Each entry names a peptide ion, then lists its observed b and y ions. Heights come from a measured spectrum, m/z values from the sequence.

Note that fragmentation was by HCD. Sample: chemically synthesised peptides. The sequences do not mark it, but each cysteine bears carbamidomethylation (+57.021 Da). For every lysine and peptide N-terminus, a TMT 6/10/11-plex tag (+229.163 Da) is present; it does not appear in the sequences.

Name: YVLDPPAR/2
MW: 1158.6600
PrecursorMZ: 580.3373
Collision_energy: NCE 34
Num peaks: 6
175.119 5 y1
393.234 8 b1
440.262 100 y4
492.302 6 b2
605.386 4 b3
720.413 45 b4

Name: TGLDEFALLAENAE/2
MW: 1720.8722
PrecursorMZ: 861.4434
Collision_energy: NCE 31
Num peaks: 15
148.060 4 y1
219.098 10 y2
331.218 1 b1
333.140 10 y3
462.183 3 y4
501.323 5 b3
533.220 5 y5
616.350 20 b4
745.393 32 b5
892.461 29 b6
963.498 100 b7
1076.583 79 b8
1189.667 30 b9
1260.704 14 b10
1389.746 6 b11

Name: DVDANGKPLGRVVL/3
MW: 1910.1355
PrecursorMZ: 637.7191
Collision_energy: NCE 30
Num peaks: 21
132.102 1 y1
231.170 5 y2
345.197 15 b1
377.253 1 y7^2
444.266 5 b2
543.361 3 y5
555.882 3 y8^2
559.292 64 b3
579.830 76 b7^2
584.392 8 y9^2
628.356 2 b8^2
630.330 3 b4
641.414 3 y10^2
676.932 100 y11^2
684.898 6 b9^2
713.409 3 b10^2
734.446 6 y12^2
744.373 3 b5
753.498 19 y7
783.980 12 y13^2
801.394 1 b6

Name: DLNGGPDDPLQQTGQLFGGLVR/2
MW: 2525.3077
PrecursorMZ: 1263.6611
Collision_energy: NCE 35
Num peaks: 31
175.119 19 y1
274.187 4 y2
345.197 46 b1
387.271 2 y3
444.293 4 y4
458.281 23 b2
501.314 13 y5
572.324 33 b3
629.346 19 b4
648.383 13 y6
686.367 26 b5
757.428 1 y14^2
761.467 7 y7
783.420 2 b6
889.525 3 y8
898.447 37 b7
946.547 12 y9
1013.474 100 b8
1047.595 13 y10
1110.526 3 b9
1175.653 10 y11
1223.611 8 b10
1303.712 9 y12
1351.669 6 b11
1416.796 2 y13
1479.728 3 b12
1513.849 77 y14
1628.875 12 y15
1840.955 3 y17
1897.977 2 y18
1954.998 3 y19

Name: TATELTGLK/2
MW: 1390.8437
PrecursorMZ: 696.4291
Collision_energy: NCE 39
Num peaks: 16
331.218 79 b1
376.276 99 y1
402.255 55 b2
489.360 22 y2
503.303 42 b3
546.381 80 y3
632.345 100 b4
647.429 62 y4
745.429 52 b5
760.513 33 y5
846.477 24 b6
889.556 17 y6
903.498 32 b7
990.603 19 y7
1016.583 16 b8
1061.640 19 y8

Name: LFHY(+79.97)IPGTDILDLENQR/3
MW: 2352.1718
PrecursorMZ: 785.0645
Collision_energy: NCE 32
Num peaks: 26
175.119 5 y1
303.178 3 y2
314.194 22 b3^2
343.254 4 b1
417.220 7 y3
435.709 100 b4^2
490.323 8 b2
492.251 33 b5^2
540.778 4 b6^2
546.263 6 y4
569.288 6 b7^2
627.382 18 b3
659.347 19 y5
677.326 26 b9^2
685.849 34 y12^2
733.868 5 b10^2
774.374 29 y6
847.923 3 b12^2
870.411 25 b4
887.458 30 y7
983.495 37 b5
1000.542 12 y8
1115.569 10 y9
1216.617 4 y10
1273.638 9 y11
1370.691 31 y12

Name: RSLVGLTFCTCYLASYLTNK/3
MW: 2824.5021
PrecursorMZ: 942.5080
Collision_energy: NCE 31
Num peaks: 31
376.276 14 y1
428.284 2 b6^2
490.319 18 y2
552.342 5 b8^2
591.366 45 y3
632.358 7 b9^2
682.882 8 b10^2
685.456 6 b4
704.450 40 y4
762.897 43 b11^2
844.429 69 b12^2
855.561 5 b6
867.514 30 y5
900.971 79 b13^2
936.489 100 b14^2
954.546 61 y6
956.609 4 b7
980.005 37 b15^2
1025.583 57 y7
1061.537 24 b16^2
1103.677 5 b8
1118.079 19 b17^2
1138.667 22 y8
1168.603 7 b18^2
1225.624 4 b19^2
1263.708 5 b9
1301.730 7 y9
1364.756 4 b10
1461.761 5 y10
1524.786 4 b11
1562.809 6 y11

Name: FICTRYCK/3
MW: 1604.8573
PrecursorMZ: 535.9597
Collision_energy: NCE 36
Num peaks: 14
268.657 6 y2^2
350.189 6 y3^2
376.276 100 y1
377.239 49 b1
428.239 7 y4^2
454.255 34 b5^2
478.763 12 y5^2
490.323 63 b2
558.778 16 y6^2
615.320 44 y7^2
650.353 46 b3
699.370 96 y3
751.401 14 b4
1116.549 4 y6

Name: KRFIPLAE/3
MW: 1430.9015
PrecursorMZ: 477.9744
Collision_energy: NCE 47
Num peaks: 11
148.060 100 y1
219.098 22 y2
294.218 15 b1^2
372.268 79 b2^2
429.234 2 y4
445.802 56 b3^2
502.344 21 b4^2
550.871 16 b5^2
587.428 5 b1
607.413 4 b6^2
743.529 2 b2

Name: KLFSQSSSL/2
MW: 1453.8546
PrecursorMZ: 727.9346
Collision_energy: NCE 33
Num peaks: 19
132.102 4 y1
219.134 18 y2
306.166 3 y3
393.198 4 y4
467.810 19 b4^2
521.257 2 y5
531.839 63 b5^2
575.355 88 b6^2
587.428 15 b1
608.289 3 y6
618.871 100 b7^2
662.387 82 b8^2
700.512 9 b2
755.357 1 y7
847.581 9 b3
934.613 6 b4
1062.671 7 b5
1149.703 4 b6
1236.735 2 b7

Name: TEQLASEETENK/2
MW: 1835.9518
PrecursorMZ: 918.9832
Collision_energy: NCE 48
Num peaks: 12
331.218 60 b1
376.276 25 y1
460.260 100 b2
490.319 19 y2
588.319 92 b3
619.361 6 y3
701.403 27 b4
720.409 6 y4
772.440 15 b5
849.452 2 y5
859.472 7 b6
988.515 4 b7

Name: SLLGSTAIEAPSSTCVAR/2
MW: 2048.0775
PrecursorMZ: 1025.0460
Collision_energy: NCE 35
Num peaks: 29
175.119 42 y1
246.156 7 y2
317.202 96 b1
345.224 6 y3
430.286 100 b2
505.255 7 y4
543.370 57 b3
600.392 35 b4
606.303 6 y5
687.424 27 b5
693.335 6 y6
780.367 3 y7
788.472 30 b6
859.509 51 b7
877.420 43 y8
948.457 61 y9
972.593 28 b8
1077.499 29 y10
1101.635 42 b9
1172.672 29 b10
1190.583 23 y11
1261.620 21 y12
1362.668 15 y13
1449.700 15 y14
1506.722 49 y15
1619.806 26 y16
1732.890 10 y17
1803.936 4 b16
1874.973 9 b17